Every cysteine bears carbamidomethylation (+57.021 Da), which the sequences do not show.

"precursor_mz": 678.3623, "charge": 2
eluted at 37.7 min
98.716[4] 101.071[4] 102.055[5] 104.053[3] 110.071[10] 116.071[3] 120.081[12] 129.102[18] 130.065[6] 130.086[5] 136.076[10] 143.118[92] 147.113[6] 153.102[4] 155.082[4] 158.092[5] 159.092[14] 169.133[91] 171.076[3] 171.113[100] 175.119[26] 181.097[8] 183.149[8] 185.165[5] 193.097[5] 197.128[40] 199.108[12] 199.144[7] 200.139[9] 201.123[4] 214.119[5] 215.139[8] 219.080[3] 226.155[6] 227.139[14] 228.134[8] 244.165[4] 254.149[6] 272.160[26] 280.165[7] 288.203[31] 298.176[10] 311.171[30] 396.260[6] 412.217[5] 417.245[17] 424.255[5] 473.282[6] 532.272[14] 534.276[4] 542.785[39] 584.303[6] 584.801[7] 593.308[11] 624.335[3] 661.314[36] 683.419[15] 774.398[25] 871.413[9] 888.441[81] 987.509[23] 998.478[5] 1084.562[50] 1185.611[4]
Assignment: GITPVNIEDELR (99%)
Formula: C58H98N16O21; Theoretical neutral mass: 1354.7092 Da; Cleavages seen: 10 of 11; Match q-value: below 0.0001; Source protein: DNA gyrase subunit A (gyrA, B6EN41); Location: 13-24
Fragment ions:
171.113,b2
143.118,a2
169.133,internal PV-28
888.441,y7
1084.562,y9
197.128,internal PV
542.785,y9^2
661.314,y5
288.203,y2
311.171,internal PVN
175.119,y1
272.160,b3
774.398,y6
987.509,y8
417.245,y3
532.272,y4
199.108,internal TP
593.308,y10^2
298.176,internal TPV
200.139,internal NI-28
871.413,y7-17
181.097,internal TP-18
215.139,internal IT
228.134,internal NI
280.165,internal TPV-18
584.801,y10-18^2 M+1
584.303,y10-18^2
254.149,b3-18
102.055,Imm-E
214.119,internal VN
412.217,internal TPVN
424.255,internal PVNI
158.092,y1-17
534.276,y9-17^2
1185.611,y10
244.165,a3
153.102,b2-18

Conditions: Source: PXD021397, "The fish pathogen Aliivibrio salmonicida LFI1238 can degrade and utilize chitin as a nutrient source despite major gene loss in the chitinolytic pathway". Species sampled: Aliivibrio salmonicida LFI1238. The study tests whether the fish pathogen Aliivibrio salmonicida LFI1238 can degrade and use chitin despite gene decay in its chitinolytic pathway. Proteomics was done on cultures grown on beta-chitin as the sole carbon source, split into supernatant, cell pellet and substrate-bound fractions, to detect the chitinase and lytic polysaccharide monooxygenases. Sample conditions: strain: LFI1238; medium: minimal medium with 1% beta-chitin as sole carbon source; time: mid-exponential phase. The peptides result from digestion with trypsin. MS instrument: Q Exactive | fragmentation: HCD.